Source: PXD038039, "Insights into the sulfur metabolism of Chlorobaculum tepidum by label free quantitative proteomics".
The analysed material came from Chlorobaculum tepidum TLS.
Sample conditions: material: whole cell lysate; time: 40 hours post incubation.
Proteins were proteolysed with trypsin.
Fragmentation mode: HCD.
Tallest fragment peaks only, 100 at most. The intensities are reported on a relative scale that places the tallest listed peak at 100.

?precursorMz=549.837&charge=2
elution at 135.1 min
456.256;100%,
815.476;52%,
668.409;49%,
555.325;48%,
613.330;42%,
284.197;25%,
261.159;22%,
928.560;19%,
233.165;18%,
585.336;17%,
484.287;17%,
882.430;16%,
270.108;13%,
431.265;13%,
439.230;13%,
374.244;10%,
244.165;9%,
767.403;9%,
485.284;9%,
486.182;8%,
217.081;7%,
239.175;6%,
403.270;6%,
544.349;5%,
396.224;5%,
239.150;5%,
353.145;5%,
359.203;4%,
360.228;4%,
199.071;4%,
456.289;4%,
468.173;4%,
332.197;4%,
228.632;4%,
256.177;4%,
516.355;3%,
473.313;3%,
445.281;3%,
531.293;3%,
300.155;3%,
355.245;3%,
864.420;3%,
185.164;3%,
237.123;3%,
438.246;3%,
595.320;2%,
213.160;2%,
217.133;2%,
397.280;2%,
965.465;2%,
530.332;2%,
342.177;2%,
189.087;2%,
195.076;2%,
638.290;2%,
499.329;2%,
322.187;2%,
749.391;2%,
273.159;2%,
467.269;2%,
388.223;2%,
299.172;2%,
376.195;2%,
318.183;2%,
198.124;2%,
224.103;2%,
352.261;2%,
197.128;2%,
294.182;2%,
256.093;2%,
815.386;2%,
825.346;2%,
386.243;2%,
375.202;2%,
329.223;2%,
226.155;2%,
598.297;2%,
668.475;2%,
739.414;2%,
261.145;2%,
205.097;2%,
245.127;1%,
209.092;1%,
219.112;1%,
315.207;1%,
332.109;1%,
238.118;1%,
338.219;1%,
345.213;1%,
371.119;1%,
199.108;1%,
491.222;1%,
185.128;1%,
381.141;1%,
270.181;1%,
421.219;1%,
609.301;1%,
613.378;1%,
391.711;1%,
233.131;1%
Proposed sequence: AVLFLVPPSR
Posterior probability: 99%
Monoisotopic mass: 1097.6597 Da
Backbone bonds with an ion: 6 of 9
Organism: Chlorobaculum tepidum
Precursor neutral mass: 1097.659 Da
Peak identities:
m/z 185.164: int. VL-CO
m/z 197.128: int. VP
m/z 213.160: int. VL
m/z 233.165: int. LF-CO
m/z 245.127: y2-NH3
m/z 261.159: int. LF
m/z 284.197: b3
m/z 294.182: int. VPP
m/z 342.177: y3-NH3
m/z 359.203: y3
m/z 360.228: int. VLF
m/z 374.244: int. LFL
m/z 403.270: a4
m/z 431.265: b4
m/z 438.246: y4-H2O
m/z 439.230: y4-NH3
m/z 456.256: y4
m/z 473.313: int. VLFL
m/z 516.355: a5
m/z 544.349: b5
m/z 555.325: y5
m/z 668.409: y6
m/z 815.476: y7
m/z 928.560: y8